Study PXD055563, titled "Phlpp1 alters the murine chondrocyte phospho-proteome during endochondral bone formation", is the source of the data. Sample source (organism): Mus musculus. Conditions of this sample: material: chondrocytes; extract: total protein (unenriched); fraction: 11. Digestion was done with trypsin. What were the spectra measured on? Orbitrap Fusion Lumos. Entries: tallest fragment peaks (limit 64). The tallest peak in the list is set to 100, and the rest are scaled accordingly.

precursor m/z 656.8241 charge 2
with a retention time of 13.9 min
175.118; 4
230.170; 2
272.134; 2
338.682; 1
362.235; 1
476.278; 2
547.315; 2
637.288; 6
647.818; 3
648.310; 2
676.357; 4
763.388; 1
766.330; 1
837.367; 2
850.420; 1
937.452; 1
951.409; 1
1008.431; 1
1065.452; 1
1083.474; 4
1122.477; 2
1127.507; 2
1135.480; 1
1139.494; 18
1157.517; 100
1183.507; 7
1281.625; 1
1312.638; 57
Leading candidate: [+304.2071]-GNAESSSSNR
Certainty: 0.90
Other possibilities: none
PTMs: a TMTpro tag on the N-terminus
Calculated monoisotopic mass: 1311.6340 Da
Intensity explained: 39%
Bonds covered: 8 of 9
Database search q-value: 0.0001
Protein: SPARC-related modular calcium-binding protein 2 (Smoc2, Q8CD91)
Organism: Mus musculus
Observed mass: 1311.634 Da
Order not fixed by the main ion series: S8-N9
Ions assigned:
ion	m/z
y1	175.118
y2-NH3	272.134
b1	362.235
b2	476.278
b3	547.315
y6	637.288
p-H2O++	647.818
p-NH3++	648.310
b4	676.357
b5	763.388
y7	766.330
y8	837.367
b6	850.420
b7	937.452
y9	951.409
p	1312.638